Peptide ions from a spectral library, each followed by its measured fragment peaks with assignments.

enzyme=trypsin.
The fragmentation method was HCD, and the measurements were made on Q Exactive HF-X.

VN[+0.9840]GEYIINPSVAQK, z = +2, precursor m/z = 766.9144
Mz = 129.1045 i = 18.26 assignment = y1-H2O / Mz = 130.0882 i = 10.97 assignment = y1-NH3
Mz = 136.0778 i = 15.48 assignment = imm. Y / Mz = 147.1151 i = 26.43 assignment = y1
Mz = 173.0580 i = 6.34 assignment = internal N[+0.9840]G / Mz = 199.1835 i = 11.19
Mz = 215.1060 i = 10.46 assignment = b2 / Mz = 215.1422 i = 12.78
Mz = 234.1484 i = 24.27 / Mz = 243.1384 i = 8.85
Mz = 257.1643 i = 6.79 assignment = y2-H2O / Mz = 258.1494 i = 10.09 assignment = y2-NH3
Mz = 272.1284 i = 7.55 assignment = b3 / Mz = 275.1755 i = 11.66 assignment = y2
Mz = 277.1589 i = 6.63 assignment = internal YI / Mz = 293.1169 i = 9.00 assignment = internal EY
Mz = 300.9285 i = 8.01 / Mz = 302.1028 i = 52.29 assignment = internal N[+0.9840]GE
Mz = 345.1821 i = 5.50 / Mz = 346.2142 i = 41.05 assignment = y3
Mz = 350.1395 i = 6.30 assignment = internal GEY / Mz = 355.1627 i = 8.74
Mz = 363.1935 i = 5.87 / Mz = 373.1766 i = 12.03 assignment = a4
Mz = 383.1617 i = 10.79 assignment = b4-H2O / Mz = 401.1730 i = 17.42 assignment = b4
Mz = 419.1622 i = 9.13 / Mz = 437.1731 i = 12.81
Mz = 445.2830 i = 7.94 assignment = y4 / Mz = 447.1564 i = 8.01
Mz = 465.1689 i = 45.17 assignment = internal N[+0.9840]GEY / Mz = 469.2407 i = 6.97
Mz = 483.2637 i = 6.79 assignment = internal PSVAQ / Mz = 493.2836 i = 5.64
Mz = 519.2196 i = 6.52 / Mz = 532.2401 i = 8.41
Mz = 536.2433 i = 20.83 assignment = a5 / Mz = 543.3196 i = 6.51
Mz = 546.2221 i = 7.57 assignment = b5-H2O / Mz = 550.2589 i = 15.37
Mz = 560.2448 i = 7.28 / Mz = 564.2359 i = 15.63 assignment = b5
Mz = 577.2932 i = 7.51 / Mz = 578.2531 i = 33.79
Mz = 629.3709 i = 91.20 assignment = y6 / Mz = 632.3008 i = 6.06
Mz = 649.3289 i = 18.75 assignment = a6 / Mz = 659.3164 i = 5.38 assignment = b6-H2O
Mz = 677.3224 i = 19.33 assignment = b6 / Mz = 691.3318 i = 10.70
Mz = 701.8915 i = 5.38 / Mz = 726.3901 i = 5.83 assignment = y7-NH3
Mz = 743.4156 i = 72.69 assignment = y7 / Mz = 757.4092 i = 23.50
Mz = 790.4070 i = 6.56 assignment = b7 / Mz = 856.5011 i = 100.00 assignment = y8
Mz = 887.4473 i = 8.12 / Mz = 904.4542 i = 7.13 assignment = b8
Mz = 955.5405 i = 10.78 / Mz = 969.5867 i = 49.18 assignment = y9
Mz = 1132.6515 i = 33.59 assignment = y10 / Mz = 1169.6439 i = 11.32
Mz = 1298.6802 i = 10.20 / Mz = 1433.7406 i = 7.19 assignment = y13
Match confidence: 99%